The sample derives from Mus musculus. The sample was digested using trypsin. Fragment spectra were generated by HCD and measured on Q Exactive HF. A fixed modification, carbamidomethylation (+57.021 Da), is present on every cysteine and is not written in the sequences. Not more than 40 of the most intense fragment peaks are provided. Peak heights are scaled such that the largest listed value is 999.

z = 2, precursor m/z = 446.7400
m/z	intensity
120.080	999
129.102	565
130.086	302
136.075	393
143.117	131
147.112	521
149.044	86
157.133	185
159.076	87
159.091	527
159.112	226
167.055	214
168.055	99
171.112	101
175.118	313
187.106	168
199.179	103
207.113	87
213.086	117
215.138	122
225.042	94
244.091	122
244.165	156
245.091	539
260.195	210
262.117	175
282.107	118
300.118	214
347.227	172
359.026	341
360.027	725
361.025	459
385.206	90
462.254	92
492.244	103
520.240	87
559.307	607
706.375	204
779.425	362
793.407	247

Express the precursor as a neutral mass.
891.465 Da, i.e. (m/z − 1.00728) × 2.

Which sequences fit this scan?
VSFPDSIK
Reliability: 0.99
Runners-up: nothing close

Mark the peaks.
120.080  imm(F)
559.307  y5+
129.102  y1-H2O+
147.112  y1+
130.086  y1-NH3+
793.407  y7+
159.112  a2+
300.118  int. PDS
260.195  y2+
706.375  y6+
347.227  y3+
187.106  b2+
282.107  int. PDS-H2O
462.254  y4+

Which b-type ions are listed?
b2.